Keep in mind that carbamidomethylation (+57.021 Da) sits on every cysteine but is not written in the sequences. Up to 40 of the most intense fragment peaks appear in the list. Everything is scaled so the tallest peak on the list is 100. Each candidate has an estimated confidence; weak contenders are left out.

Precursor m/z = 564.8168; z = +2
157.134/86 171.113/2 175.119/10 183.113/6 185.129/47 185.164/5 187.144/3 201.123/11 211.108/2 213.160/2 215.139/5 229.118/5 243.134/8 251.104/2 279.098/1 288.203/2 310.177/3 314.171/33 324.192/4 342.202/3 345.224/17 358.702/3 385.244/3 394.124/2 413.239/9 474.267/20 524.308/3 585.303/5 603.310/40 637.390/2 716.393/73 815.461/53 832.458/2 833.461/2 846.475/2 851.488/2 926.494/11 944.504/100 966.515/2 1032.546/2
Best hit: AIEVLEEGIR (prob. 99%)
Formula: C49H85N13O17; Bonds covered: 8 of 9; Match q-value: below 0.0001; Species: Aquifex aeolicus; Precursor neutral mass: 1127.619 Da; Residues whose order the peaks leave open: A1-I2
Peak labels: 175.119 is y1; 288.203 is y2; 345.224 is y3; 474.267 is y4; 603.310 is y5; 716.393 is y6; 358.702 is y6 2+; 815.461 is y7; 944.504 is y8; 185.129 is b2; 314.171 is b3; 413.239 is b4; 585.303 is y5-H2O; 926.494 is y8-H2O; 157.134 is a2; 385.244 is a4; 171.113 is internal-GI; 185.164 is internal-VL-CO; 201.123 is internal-EV-CO; 211.108 is internal-EV-H2O; 213.160 is internal-VL; 215.139 is internal-IE-CO; 229.118 is internal-EV; 243.134 is internal-IE; 324.192 is internal-IEV-H2O; 342.202 is internal-IEV

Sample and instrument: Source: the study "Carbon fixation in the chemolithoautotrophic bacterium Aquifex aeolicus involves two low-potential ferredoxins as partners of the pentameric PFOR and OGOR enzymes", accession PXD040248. The sample derives from Aquifex aeolicus. Sample details: strain: VF5; material: cells; medium: SME mineral medium with thiosulfate under H2/CO2; time: late exponential phase; extract: total protein extract (5% SDS), S-Trap digestion. The digest was prepared with trypsin. Acquisition: HCD on Q Exactive.